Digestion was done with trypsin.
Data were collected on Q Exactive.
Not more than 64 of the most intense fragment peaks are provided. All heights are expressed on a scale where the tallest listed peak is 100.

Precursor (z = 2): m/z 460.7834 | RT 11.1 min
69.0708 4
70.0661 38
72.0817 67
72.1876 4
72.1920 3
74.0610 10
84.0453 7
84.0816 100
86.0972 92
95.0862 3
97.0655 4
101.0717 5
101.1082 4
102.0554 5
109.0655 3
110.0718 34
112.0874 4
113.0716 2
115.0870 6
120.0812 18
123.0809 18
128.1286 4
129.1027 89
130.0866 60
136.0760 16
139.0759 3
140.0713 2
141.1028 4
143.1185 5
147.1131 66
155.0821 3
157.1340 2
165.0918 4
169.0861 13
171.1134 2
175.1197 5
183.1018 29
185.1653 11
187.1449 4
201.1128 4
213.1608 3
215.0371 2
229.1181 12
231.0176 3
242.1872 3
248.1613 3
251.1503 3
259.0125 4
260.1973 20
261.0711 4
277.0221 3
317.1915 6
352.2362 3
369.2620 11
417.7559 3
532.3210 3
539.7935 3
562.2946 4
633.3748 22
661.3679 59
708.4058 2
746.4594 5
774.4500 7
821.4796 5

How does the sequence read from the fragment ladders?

Precursor: m/z 460.7834; charge: 2+; neutral mass: 919.552 Da.

y ladder (C-terminus first), start = water + proton (19.018):
y1 147.1131: +128.0953 = K
y2 260.1973: +113.0842 = L/I
y 708.4058: +448.2085 = a gap of unknown composition
Gap between the last y ion and the whole peptide (MH+): 212.15 = tentatively L/I + V, order unknown

b series | from N-terminus | start H+ (1.007):
b2 213.1608: +212.1535 = tentatively L/I + V, order unknown
b3 369.2620: +156.1012 = R
b4 532.3210: +163.0590 = Y
b5 661.3679: +129.0469 = E
b6 774.4500: +113.0821 = L/I
Delta mass, final b ion to full peptide (MH+ minus water): 128.10 = K

Together the steps give [212.1535 Da]RYELK, with each open stretch written as its mass. Mass does not tell L from I, so L stands for either.

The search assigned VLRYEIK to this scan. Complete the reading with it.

- VL: calculated 212.152, observed 212.1535
Peptide mass: 919.549 Da (calculated).

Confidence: 98%
Marked peaks:
- 84.0816: Imm-K-NH3
- 86.0972: Imm-L/I
- 129.1027: y1-H2O+
- 72.0817: Imm-V
- 147.1131: y1+
- 130.0866: y1-NH3+
- 661.3679: b5+
- 633.3748: a5+
- 260.1973: y2+
- 136.0760: Imm-Y
- 185.1653: a2+
- 369.2620: b3+
- 84.0453: Imm-E-H2O
- 774.4500: b6+
- 102.0554: Imm-E
- 746.4594: a6+
- 101.1082: Imm-K
- 112.0874: Imm-R-NH3
- 532.3210: b4+
- 213.1608: b2+
- 352.2362: b3-NH3+
- 242.1872: y2-H2O+
- 708.4058: y5+